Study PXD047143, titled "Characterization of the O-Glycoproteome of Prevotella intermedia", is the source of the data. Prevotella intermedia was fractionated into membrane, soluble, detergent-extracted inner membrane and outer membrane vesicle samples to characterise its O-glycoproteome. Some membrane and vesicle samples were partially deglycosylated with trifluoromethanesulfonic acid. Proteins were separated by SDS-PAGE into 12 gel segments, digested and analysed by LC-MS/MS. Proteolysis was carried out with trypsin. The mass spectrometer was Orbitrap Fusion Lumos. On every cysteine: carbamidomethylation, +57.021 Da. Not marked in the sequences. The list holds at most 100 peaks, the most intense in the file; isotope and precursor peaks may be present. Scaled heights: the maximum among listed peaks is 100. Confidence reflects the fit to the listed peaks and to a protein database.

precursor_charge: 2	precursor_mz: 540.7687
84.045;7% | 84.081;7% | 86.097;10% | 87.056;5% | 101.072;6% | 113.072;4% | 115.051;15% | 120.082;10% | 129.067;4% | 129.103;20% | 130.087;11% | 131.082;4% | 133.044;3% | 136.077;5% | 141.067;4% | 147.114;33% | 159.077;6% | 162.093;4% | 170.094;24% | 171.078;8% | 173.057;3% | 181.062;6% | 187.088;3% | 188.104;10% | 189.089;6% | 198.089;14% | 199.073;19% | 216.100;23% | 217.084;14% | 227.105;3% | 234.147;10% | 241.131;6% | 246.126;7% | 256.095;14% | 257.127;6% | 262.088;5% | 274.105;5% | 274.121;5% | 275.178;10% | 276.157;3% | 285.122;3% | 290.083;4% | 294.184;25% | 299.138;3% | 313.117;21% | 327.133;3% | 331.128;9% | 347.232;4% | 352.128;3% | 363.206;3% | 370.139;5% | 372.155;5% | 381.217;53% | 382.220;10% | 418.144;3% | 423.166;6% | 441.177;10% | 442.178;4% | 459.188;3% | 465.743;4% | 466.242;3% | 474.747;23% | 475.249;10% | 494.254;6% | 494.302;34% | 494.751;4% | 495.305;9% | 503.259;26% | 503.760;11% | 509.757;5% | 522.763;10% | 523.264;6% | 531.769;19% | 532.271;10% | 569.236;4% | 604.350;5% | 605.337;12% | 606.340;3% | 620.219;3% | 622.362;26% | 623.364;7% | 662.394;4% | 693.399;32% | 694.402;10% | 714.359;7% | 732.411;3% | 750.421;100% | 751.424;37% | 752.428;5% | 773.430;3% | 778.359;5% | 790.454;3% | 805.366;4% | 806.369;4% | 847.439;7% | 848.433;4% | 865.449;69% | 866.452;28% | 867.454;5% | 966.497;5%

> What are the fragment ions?
147.114 y1, 294.184 y2, 381.217 y3, 494.302 y4, 622.362 y5, 693.399 y6, 750.421 y7, 865.449 y8, 966.497 y9, 115.051 b2, 216.100 b3, 331.128 b4, 459.188 b6, 129.103 y1-H2O, 130.087 y1-NH3, 363.206 y3-H2O, 604.350 y5-H2O, 605.337 y5-NH3, 732.411 y7-H2O, 847.439 y8-H2O, 474.747 y9-H2O^2+, 503.259 y10-H2O^2+, 198.089 b3-H2O, 313.117 b4-H2O, 370.139 b5-H2O, 441.177 b6-H2O, 569.236 b7-H2O, 87.056 a2, 188.104 a3, 531.769 prec-H2O^2+, 129.067 GA internal, 131.082 GT-CO internal, 141.067 GT-H2O internal, 159.077 GT internal, 173.057 DG internal, 189.089 TD-CO internal, 199.073 TD-H2O internal, 217.084 TD internal, 256.095 GTD-H2O internal, 257.127 GAQ internal, 274.105 GTD internal, 372.155 DGAQ internal, 84.045 Imm-Q-NH3, 84.081 Imm-K-NH3, 86.097 Imm-L/I, 101.072 Imm-Q, 120.082 Imm-F, 382.220 y3 isotope, 442.178 b6-H2O isotope, 475.249 y9-H2O^2+ isotope, 495.305 y4 isotope, 503.760 y10-H2O^2+ isotope, 532.271 prec-H2O^2+ isotope, 606.340 y5-NH3 isotope, 623.364 y5 isotope, 694.402 y6 isotope, 751.424 y7 isotope, 752.428 y7 2nd isotope, 866.452 y8 isotope, 867.454 y8 2nd isotope

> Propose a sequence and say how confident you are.
GGTDGAQLSFK
ID confidence: 0.99

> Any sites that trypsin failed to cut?
None.

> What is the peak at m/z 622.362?
The peak at m/z 622.362 comes from y5, that is, the last 5 residues (QLSFK), charge 1+.